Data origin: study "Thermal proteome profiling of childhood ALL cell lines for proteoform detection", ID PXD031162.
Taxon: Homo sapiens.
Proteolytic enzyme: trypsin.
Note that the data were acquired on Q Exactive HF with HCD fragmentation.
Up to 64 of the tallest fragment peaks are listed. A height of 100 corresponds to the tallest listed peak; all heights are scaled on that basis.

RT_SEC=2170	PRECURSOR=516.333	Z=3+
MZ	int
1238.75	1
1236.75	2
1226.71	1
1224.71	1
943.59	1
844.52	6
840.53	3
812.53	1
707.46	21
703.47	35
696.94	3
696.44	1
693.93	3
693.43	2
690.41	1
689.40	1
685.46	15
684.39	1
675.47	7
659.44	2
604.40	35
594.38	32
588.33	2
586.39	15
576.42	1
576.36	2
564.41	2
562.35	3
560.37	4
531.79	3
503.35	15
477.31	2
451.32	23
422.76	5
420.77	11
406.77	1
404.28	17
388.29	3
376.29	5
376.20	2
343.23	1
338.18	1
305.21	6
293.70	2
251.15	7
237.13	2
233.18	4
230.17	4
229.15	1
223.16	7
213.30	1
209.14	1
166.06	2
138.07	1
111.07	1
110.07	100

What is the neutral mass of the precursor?
Mass (neutral) 1545.977 Da, computed as (m/z − 1.00728) × 3.

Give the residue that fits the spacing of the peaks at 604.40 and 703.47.
A gap of 99.07 fits valine (V), residue mass 99.07.

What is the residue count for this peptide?
It contains 8 residues.

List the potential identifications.
[TMTpro]-VVTVHLE[Methyl]K[TMTpro]
Assignment confidence: probable

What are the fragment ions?
H immonium (110.07) | internal-VH-CO (209.14) | internal-HL-CO (223.16) | internal-VH (237.13) | internal-HL (251.15) | whole tag (305.21) | internal-TVH (338.18) | a1 (376.29) | b1 (404.28) | b5++ (420.77) | y4++ (422.76) | y1 (451.32) | b6++ (477.31) | b2 (503.35) | b3-H2O (586.39) | y2 (594.38) | b3 (604.40) | a4 (675.47) | b4-H2O (685.46) | b4 (703.47) | y3 (707.46) | a5 (812.53) | b5 (840.53) | y4 (844.52) | y5 (943.59)

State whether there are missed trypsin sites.
None.

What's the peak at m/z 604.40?
m/z 604.40 represents b3, namely the first 3 residues (VVT), charge 1+.